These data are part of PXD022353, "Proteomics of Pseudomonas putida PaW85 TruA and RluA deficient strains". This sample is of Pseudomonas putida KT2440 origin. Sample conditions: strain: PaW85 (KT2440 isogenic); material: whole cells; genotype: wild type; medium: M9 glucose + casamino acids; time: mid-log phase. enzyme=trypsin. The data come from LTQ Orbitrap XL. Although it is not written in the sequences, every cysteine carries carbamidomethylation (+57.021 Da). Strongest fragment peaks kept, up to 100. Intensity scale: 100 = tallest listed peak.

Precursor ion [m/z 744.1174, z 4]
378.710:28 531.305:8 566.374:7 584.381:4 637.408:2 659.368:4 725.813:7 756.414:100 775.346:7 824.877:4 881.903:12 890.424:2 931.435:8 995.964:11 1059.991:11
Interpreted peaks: y_4 531.305 | y_5 659.368 | y_6 756.414 | y_6++ 378.710 | b_12++ 725.813 | b_13++ 775.346 | b_14++ 824.877 | b_16++ 881.903 | b_17++ 931.435 | b_18++ 995.964 | b_19++ 1059.991
Candidate sequences:
1. VVMTNCDDHQHLVVGGVEQVPQGIWR (confidence 90%)
PTMs: only the fixed ones; Chemical formula: C128H201N39O39S2; Mass error: +0.7 ppm; Intensity explained: 93%; Cleavages seen: 10 of 25; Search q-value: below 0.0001; Protein match: Tryptophan 2-monooxygenase (davB, Q88QV1); Residues: 249-274; Species: Pseudomonas putida; Measured neutral mass: 2972.440 Da; Order not shown by the fragments: V1-L12, G23-R26